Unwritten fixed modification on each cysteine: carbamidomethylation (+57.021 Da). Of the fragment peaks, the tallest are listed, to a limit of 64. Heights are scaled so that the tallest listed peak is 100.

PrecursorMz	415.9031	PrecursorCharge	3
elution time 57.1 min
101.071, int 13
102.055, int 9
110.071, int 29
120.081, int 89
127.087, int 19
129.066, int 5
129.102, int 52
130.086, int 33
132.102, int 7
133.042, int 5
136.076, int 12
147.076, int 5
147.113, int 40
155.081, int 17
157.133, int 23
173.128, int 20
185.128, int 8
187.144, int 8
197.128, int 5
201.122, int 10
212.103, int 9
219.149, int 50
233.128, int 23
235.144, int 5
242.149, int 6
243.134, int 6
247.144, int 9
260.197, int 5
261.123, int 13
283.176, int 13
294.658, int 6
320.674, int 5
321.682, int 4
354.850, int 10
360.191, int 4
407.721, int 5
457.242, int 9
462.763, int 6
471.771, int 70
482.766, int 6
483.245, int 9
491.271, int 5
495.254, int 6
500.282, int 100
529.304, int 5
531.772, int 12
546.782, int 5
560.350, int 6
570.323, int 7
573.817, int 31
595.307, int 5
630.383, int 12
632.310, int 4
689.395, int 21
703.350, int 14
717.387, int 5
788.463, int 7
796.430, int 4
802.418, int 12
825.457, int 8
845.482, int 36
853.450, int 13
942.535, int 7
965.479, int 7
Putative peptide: VFGPGVERSGLK (prob. 99%)
Modifications: none
Elemental formula: C56H92N16O16
Calculated monoisotopic mass: 1244.6877 Da
Explained intensity: 61%
Cleavages seen: 9 of 11
From protein: Filamin-B (FLNB, O75369)
Position in protein: 747-758
Organism: Homo sapiens
Neutral mass: 1244.687 Da
Explained peaks:
102.055 → E immonium
120.081 → F immonium
127.087 → int GP-CO
129.102 → y1-H2O
130.086 → y1-NH3
147.113 → y1
155.081 → int GP
212.103 → int GPG
219.149 → a2
247.144 → b2
260.197 → y2
462.763 → y9-H2O++
471.771 → y9++
500.282 → y10++
560.350 → y5
573.817 → y11++
689.395 → y6
788.463 → y7
845.482 → y8
942.535 → y9
Probable second peptide in the scan: IAPYVAHNFSK, charge 3, m/z 416.22; its peaks: b2 185.128, y4 495.254, y5 632.310, y6 703.350, y7 802.418, y8 965.479

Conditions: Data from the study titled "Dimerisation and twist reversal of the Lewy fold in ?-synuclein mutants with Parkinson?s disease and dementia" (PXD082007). The biological source of the sample is Homo sapiens. Conditions of this sample: material: brain; extract: sarkosyl-insoluble fraction; method: label-free LC-MS/MS, Q Exactive Plus. The proteins underwent trypsin digestion. How were the ions fragmented? By HCD.